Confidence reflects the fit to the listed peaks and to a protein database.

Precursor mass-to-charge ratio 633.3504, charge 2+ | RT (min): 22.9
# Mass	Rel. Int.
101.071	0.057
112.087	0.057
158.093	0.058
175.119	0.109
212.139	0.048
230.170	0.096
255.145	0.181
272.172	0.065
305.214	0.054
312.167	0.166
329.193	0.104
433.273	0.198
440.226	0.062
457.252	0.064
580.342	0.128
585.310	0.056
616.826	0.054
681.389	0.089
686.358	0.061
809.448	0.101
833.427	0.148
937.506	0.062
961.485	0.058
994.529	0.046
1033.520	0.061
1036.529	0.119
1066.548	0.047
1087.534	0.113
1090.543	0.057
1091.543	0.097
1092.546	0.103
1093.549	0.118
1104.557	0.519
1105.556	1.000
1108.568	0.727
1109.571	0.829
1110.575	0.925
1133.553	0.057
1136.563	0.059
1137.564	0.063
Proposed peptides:
1. (tmtpro)-QFTQQGPR [99%]
Molecular formula: C49[13C]7H89N15[15N]2O16; Error: +1.1 ppm; Intensity explained: 27%; Bonds covered: 7 of 7; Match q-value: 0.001; Source protein: Tropomodulin-3 (TMOD3, Q9NYL9); Protein positions: 321-328
Fragment matches: 433.27 b1, 255.15 y2-NH3, 312.17 y3-NH3, 833.43 y7, 580.34 b2, 175.12 y1, 329.19 y3, 809.45 b4, 681.39 b3, 272.17 y2, 457.25 y4, 937.51 b5, 440.23 y4-NH3, 686.36 y6, 158.09 y1-NH3, 101.07 imm Q, 112.09 imm R-NH3, 585.31 y5, 305.21 whole tag, 994.53 b6

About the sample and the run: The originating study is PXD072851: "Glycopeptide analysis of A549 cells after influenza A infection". Sample conditions: organism: Homo sapiens; influenza A virus; strain: A549; material: cells; fraction: F14. The proteins had been digested by trypsin. Fragmentation method: HCD.